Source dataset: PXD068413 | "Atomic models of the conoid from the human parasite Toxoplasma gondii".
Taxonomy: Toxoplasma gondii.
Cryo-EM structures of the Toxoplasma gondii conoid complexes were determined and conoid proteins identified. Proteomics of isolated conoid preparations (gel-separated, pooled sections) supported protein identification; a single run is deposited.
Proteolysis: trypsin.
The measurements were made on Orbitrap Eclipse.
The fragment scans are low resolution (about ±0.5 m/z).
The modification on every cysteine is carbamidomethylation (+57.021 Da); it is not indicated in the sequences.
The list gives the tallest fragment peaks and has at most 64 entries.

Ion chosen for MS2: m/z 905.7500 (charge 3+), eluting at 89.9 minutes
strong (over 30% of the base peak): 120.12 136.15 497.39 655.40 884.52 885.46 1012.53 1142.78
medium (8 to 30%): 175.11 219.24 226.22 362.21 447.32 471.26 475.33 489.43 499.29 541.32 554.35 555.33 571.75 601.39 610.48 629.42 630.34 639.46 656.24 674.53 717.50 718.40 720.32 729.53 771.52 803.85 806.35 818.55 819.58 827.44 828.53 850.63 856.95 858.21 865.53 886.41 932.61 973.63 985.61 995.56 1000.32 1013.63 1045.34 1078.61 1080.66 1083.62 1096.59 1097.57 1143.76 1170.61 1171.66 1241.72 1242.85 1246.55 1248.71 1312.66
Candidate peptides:
- FVDLLEECAFSYASAQGGDTGPPQR (confident)
Precursor mass error: -0.0 ppm; Intensity explained: 52%; Bond coverage: 14 of 24; Taxon: Toxoplasma gondii; Order not fixed by the main ion series: F1-D3, L5-E6, E7-Y12, P22-Q24
Ion assignments: 175.11 = y1, 497.39 = y4, 554.35 = y5, 655.40 = y6, 827.44 = y8, 884.52 = y9, 1012.53 = y10, 1083.62 = y11, 1170.61 = y12, 1241.72 = y13, 1000.32 = y19++, 362.21 = b3, 475.33 = b4, 717.50 = b6, 973.63 = b18++, 219.24 = a2, 447.32 = a4, 120.12 = imm. F, 136.15 = imm. Y, 555.33 = y5 M+1, 656.24 = y6 M+1, 828.53 = y8 M+1, 885.46 = y9 M+1, 1013.63 = y10 M+1